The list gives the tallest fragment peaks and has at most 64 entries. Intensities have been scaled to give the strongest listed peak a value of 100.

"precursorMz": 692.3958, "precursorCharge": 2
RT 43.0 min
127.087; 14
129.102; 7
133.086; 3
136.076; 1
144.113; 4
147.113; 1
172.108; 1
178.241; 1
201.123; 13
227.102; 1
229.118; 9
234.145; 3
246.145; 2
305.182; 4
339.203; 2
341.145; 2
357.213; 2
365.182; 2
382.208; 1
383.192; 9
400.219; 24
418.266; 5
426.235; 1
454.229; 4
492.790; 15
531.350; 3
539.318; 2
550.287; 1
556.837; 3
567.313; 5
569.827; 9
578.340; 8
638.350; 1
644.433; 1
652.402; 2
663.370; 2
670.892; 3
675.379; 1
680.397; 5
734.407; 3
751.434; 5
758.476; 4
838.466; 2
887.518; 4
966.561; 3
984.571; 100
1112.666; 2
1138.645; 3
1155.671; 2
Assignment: DLK[+43.0058]PENLLLASK
Est. probability: 90%
Runners-up: n/a
Modified residues: carbamylation on K3; Elemental formula: C61H106N16O20; Theoretical neutral mass: 1382.7769 Da; Error: +0.1 ppm; Share of listed intensity explained: 80%; Bonds covered: 10 of 11; Precursor neutral mass: 1382.777 Da
Ions assigned:
127.087; 14 "?"
129.102; 7 "y1-18"
133.086; 3 "?"
136.076; 1 "?"
144.113; 4 "?"
147.113; 1 "y1"
172.108; 1 "?"
178.241; 1 "?"
201.123; 13 "a2"
227.102; 1 "internal PE"
229.118; 9 "b2"
234.145; 3 "y2"
246.145; 2 "?"
305.182; 4 "y3"
339.203; 2 "?"
341.145; 2 "internal PEN"
357.213; 2 "?"
365.182; 2 "?"
382.208; 1 "b3-18"
383.192; 9 "b3-17"
400.219; 24 "b3"
418.266; 5 "y4"
426.235; 1 "?"
454.229; 4 "internal PENL"
492.790; 15 "y9^2+"
531.350; 3 "y5"
539.318; 2 "?"
550.287; 1 "?"
556.837; 3 "?"
567.313; 5 "b10-17^2+"
569.827; 9 "y10-17^2+"
578.340; 8 "y10^2+"
638.350; 1 "?"
644.433; 1 "y6"
652.402; 2 "?"
663.370; 2 "?"
670.892; 3 "?"
675.379; 1 "?"
680.397; 5 "internal PENLLL"
734.407; 3 "?"
751.434; 5 "?"
758.476; 4 "y7"
838.466; 2 "?"
887.518; 4 "y8"
966.561; 3 "y9-18"
984.571; 100 "y9"
1112.666; 2 "?"
1138.645; 3 "y10-17"
1155.671; 2 "y10"

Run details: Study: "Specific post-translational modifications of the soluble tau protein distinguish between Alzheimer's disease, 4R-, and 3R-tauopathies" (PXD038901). The sample originates from Homo sapiens. Sample conditions: material: post mortem brain cortex. enzyme=trypsin. The instrument was Orbitrap Fusion Lumos, and the fragmentation method was HCD.